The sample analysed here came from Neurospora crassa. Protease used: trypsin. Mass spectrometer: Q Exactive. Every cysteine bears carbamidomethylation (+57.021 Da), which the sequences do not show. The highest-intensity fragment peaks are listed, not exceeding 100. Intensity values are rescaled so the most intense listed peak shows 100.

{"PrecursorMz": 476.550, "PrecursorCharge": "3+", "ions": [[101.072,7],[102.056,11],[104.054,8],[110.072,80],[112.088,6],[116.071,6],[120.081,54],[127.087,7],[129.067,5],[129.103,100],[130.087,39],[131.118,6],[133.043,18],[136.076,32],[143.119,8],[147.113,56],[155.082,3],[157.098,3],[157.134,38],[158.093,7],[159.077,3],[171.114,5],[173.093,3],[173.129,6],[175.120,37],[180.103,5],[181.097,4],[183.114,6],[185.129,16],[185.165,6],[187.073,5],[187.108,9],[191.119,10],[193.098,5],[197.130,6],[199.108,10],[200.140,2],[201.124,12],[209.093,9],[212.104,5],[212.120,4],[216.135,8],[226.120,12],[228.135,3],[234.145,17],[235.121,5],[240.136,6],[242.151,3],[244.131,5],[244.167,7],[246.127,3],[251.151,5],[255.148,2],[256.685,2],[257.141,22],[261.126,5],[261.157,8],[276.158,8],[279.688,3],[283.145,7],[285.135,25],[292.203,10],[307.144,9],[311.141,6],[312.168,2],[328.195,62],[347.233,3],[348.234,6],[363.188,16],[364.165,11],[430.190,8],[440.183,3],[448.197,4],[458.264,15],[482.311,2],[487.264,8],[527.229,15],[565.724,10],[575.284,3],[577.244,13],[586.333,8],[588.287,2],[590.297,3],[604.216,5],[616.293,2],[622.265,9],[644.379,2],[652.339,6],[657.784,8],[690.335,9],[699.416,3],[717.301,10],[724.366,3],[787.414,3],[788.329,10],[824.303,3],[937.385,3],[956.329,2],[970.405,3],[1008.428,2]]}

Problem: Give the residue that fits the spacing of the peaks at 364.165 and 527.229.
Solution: The difference is 163.064, which corresponds to tyrosine (Y), residue mass 163.063.

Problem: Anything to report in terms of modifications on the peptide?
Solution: No, none.

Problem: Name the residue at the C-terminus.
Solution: Residue: lysine (K).

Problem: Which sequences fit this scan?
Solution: LALCGRDDYGCK (prob. 99%)

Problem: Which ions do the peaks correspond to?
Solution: R-NH3 immonium 112.088; y1-H2O 129.103; y1-NH3 130.087; C(cam) immonium 133.043; Y immonium 136.076; y1 147.113; a2 157.134; b2 185.129; y2 307.144; y3 364.165; y4 527.229; y9(2+) 565.724; y10(2+) 622.265; y11(2+) 657.784; y8 970.405

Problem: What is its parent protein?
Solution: Uncharacterized protein (NCU03873, Q7RXH7), residues 40 to 51.

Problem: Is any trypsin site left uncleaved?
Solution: The chain stayed uncut after R6, which makes 1.

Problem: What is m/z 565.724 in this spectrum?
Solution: At m/z 565.724: y9(2+), corresponding to the last 9 residues (CGRDDYGCK), charge 2+.